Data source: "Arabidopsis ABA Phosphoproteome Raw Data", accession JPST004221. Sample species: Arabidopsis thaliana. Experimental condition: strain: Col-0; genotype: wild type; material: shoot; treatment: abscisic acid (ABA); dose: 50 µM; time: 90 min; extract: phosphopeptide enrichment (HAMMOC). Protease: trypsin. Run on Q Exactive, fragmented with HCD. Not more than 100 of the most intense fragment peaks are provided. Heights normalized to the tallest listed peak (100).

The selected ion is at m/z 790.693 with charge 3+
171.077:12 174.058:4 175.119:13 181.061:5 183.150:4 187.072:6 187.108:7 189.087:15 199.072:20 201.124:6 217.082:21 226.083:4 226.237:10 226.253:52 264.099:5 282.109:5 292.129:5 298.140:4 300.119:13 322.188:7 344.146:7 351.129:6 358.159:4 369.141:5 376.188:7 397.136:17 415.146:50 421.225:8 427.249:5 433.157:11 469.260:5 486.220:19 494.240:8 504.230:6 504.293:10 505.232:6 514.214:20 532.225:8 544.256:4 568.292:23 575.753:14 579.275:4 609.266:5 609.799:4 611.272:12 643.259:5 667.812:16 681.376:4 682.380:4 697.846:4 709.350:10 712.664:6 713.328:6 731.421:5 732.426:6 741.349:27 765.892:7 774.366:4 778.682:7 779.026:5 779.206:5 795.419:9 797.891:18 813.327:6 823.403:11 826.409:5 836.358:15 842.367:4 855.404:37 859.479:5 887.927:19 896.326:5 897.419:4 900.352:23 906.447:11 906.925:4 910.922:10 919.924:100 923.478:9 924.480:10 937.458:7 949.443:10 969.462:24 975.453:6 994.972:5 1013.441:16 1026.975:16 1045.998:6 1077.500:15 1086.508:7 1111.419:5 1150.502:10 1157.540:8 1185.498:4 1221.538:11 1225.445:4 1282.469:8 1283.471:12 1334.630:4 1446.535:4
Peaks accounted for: 175.12 y1+; 494.24 y4+; 609.27 y5+; 813.33 y7+; 900.35 y8+; 1013.44 y9+; 1150.50 y10+; 575.75 y10++; 1221.54 y11+; 611.27 y11++; 1334.63 y12+; 667.81 y12++; 741.35 y13++; 797.89 y14++; 855.40 y15++; 919.92 y16++; 969.46 y17++; 1026.98 y18++; 1077.50 y19++; 217.08 b2+; 433.16 b4+; 532.23 b5+; 836.36 y8-CH4SO+; 949.44 y9-CH4SO+; 1086.51 y10-CH4SO+; 1157.54 y11-CH4SO+; 579.28 y11-CH4SO++; 709.35 y13-CH4SO++; 765.89 y14-CH4SO++; 823.40 y15-CH4SO++; 887.93 y16-CH4SO++; 910.92 y16-H2O++; 937.46 y17-CH4SO++; 994.97 y18-CH4SO++; 199.07 b2-H2O+; 300.12 b3-H2O+; 415.15 b4-H2O+; 514.21 b5-H2O+; 643.26 b6-H2O+; 189.09 a2+; 504.23 a5+; 201.12 int IS; 322.19 int IAH; 344.15 int DVE; 358.16 int EDL; 376.19 int DLF; 469.26 int FIAH; 505.23 int EDLF
Proposed peptide: ESTDVEDLFIAHISGM[Oxidation]DTM[Oxidation]AR, probability 99%
Modifications: oxidation on M16 and oxidation on M19; Chemical formula: C98H156N26O38S2; Calculated mass: 2369.0515 Da; Backbone bonds with an ion: 16 of 20; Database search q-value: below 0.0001; Precursor neutral mass: 2369.057 Da; Order taken from the database: E1-S2, G15-M16, T18-A20